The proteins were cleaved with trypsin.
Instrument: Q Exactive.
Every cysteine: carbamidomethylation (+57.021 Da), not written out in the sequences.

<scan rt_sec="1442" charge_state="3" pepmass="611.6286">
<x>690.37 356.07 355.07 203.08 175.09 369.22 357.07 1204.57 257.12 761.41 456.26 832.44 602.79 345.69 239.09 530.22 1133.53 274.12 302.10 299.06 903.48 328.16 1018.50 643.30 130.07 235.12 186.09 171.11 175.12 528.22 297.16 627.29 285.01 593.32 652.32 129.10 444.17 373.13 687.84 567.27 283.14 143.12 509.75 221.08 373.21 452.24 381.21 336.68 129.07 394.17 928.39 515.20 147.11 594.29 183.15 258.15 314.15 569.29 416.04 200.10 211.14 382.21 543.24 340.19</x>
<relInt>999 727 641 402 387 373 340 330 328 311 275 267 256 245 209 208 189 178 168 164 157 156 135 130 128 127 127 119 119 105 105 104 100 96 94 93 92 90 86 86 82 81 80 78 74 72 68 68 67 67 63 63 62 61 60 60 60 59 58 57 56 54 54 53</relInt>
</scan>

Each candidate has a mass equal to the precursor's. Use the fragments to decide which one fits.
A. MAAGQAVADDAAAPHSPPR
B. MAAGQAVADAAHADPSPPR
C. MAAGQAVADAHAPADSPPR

A - MAAGQAVADDAAAPHSPPR. b and y ions matched in the spectrum: 22 for A, 13 for B and 13 for C.

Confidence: very high, 99%
Explained peaks:
mz,ion
129.07,AG internal
143.12,AV-CO internal
171.11,AV internal
175.09,a2
175.12,y1
186.09,GQ internal
200.10,QA internal
203.08,b2
235.12,PH internal
257.12,AGQ internal
274.12,b3
297.16,y5^2+
302.10,ADD internal
328.16,AAGQ internal
336.68,y6-H2O^2+
345.69,y6^2+
369.22,y3
373.13,ADDA internal
381.21,y7^2+
452.24,y9^2+
456.26,y4
509.75,y10^2+
567.27,y11^2+
593.32,y5
602.79,y12^2+
652.32,y13^2+
687.84,y14^2+
690.37,y6
761.41,y7
832.44,y8
903.48,y9
1018.50,y10
1133.53,y11
1204.57,y12